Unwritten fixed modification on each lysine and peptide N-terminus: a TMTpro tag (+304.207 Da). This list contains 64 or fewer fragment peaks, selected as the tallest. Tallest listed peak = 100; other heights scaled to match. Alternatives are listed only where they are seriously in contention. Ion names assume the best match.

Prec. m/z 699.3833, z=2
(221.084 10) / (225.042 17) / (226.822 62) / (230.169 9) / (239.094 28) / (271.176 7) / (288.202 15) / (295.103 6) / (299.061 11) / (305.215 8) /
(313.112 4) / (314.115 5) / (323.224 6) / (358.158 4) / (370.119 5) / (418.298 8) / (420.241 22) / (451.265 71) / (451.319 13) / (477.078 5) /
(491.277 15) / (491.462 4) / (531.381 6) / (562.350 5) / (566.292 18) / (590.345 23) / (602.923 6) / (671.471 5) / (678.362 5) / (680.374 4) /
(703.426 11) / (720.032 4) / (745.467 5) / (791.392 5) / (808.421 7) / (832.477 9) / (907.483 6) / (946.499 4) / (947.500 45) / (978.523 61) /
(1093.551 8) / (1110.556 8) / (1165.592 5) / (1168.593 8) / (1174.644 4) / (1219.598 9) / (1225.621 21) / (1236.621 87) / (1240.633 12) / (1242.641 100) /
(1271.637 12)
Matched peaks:
288.20 y2 +LR
451.27 y3 +Y
566.29 y4 +D
808.42 y6 +LE
907.48 y7 +V
978.52 y8 +A
420.24 b1 +D
491.28 b2 +A
590.35 b3 +V
703.43 b4 +L
832.48 b5 +E
947.50 b6 +D
1110.56 b7 +Y
271.18 y2-NH3
791.39 y6-NH3
562.35 a3
358.16 internal-LED
305.22 intact tag
First choice: DAVLEDYLR (99%)
Chemical formula: C56[13C]7H101N13[15N]2O20
Calculated monoisotopic mass: 1396.7523 Da
Matched intensity: 41%
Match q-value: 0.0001
From protein: Tyrosine specific protein phosphatase (Bd0771, Q6MPS3)
Organism: Bdellovibrio bacteriovorus
Neutral mass: 1396.752 Da
Stretches of unproven order: L8-R9

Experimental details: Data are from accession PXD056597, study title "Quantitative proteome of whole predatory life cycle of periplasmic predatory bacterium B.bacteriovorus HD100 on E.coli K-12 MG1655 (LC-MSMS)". The sample was prepared from Bdellovibrio bacteriovorus HD100. Recorded for this sample: strain: HD100 and K-12 MG1655; material: cell pellet; genotype: wild type; medium: Ca/HEPES buffer. Digestion protease: trypsin. Mass spectrometer used: Orbitrap Fusion Lumos.